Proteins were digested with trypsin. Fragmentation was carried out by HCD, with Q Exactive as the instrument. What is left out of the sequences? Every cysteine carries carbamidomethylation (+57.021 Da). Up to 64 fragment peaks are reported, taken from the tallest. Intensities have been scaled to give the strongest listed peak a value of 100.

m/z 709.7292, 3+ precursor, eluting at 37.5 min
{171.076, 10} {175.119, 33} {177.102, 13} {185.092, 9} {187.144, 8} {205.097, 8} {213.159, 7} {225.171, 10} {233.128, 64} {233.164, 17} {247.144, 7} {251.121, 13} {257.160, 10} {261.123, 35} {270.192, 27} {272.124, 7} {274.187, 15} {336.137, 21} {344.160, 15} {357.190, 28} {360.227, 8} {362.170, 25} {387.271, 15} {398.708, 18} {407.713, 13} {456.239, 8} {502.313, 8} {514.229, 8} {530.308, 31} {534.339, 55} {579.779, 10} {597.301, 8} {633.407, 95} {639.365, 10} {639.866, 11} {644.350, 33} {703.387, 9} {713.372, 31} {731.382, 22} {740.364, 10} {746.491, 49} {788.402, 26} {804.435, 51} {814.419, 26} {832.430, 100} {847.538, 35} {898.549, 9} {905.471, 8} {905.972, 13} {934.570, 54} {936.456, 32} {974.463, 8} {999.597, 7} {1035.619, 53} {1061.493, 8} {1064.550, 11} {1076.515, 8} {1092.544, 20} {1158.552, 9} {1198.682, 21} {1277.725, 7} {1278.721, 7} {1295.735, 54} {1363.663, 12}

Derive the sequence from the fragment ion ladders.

The precursor appears at m/z 709.7292 with charge 3+; its neutral mass is 2126.166 Da.

y series, read from the C-terminus, beginning at water plus a proton (19.018):
y1 175.119: +156.101 = R
y2 274.187: +99.068 = V
y3 387.271: +113.084 = L/I
y4 534.339: +147.068 = F
y5 633.407: +99.068 = V
y6 746.491: +113.084 = L/I
y7 847.538: +101.047 = T
y8 934.570: +87.032 = S
y9 1035.619: +101.049 = T
y10 1198.682: +163.063 = Y
y11 1295.735: +97.053 = P
What is left from the last y ion to MH+: 831.44 = a gap, not read here

b ions, from the N-terminus, starting at a proton (1.007):
b2 270.192: +269.185 = possibly L/I + R (order not shown)
b4 530.308: +260.116 = possibly L/I + M(+15.99), or P + Y (order not shown)
b5 644.350: +114.042 = N
b6 731.382: +87.032 = S
b7 832.430: +101.048 = T
b9 1092.544: +260.114 = possibly L/I + M(+15.99), or P + Y (order not shown)

That gives <269.185><260.116>NSTPYTSTLVFLVR; these steps do not settle the rest. Any L could be I.

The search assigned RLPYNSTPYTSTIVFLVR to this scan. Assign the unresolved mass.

269.185 Da is RL, whose residues add up to 269.185.
260.116 Da is PY, whose residues add up to 260.116.
Calculated mass 2126.152 Da; observed 2126.166 Da.

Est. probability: 90%
Peaks accounted for:
- 175.119: y1+
- 274.187: y2+
- 387.271: y3+
- 534.339: y4+
- 633.407: y5+
- 746.491: y6+
- 847.538: y7+
- 934.570: y8+
- 1035.619: y9+
- 1198.682: y10+
- 1295.735: y11+
- 270.192: b2+
- 530.308: b4+
- 644.350: b5+
- 731.382: b6+
- 832.430: b7+
- 1092.544: b9+
- 597.301: b10++
- 257.160: y2-NH3+
- 1277.725: y11-H2O+
- 639.365: y11-H2O++
- 713.372: b6-H2O+
- 357.190: b6-H2O++
- 814.419: b7-H2O+
- 407.713: b7-H2O++
- 456.239: b8-H2O++
- 1363.663: b12-H2O+
- 502.313: a4+
- 703.387: a6+
- 804.435: a7+
- 1064.550: a9+
- 213.159: int(IV)
- 233.128: int(PY-CO)
- 247.144: int(VF)
- 261.123: int(PY)
- 344.160: int(TPY-H2O)
- 360.227: int(IVF)
- 362.170: int(TPY)
- 639.866: y11-H2O++ 13C
- 1278.721: y11-H2O+ 13C
Probable second peptide in the scan: FLPSYAGFLM[+15.9949]EK/2 at m/z 709.86, with y6+ 740.364, y8+ 974.463, y9+ 1061.493, y10+ 1158.552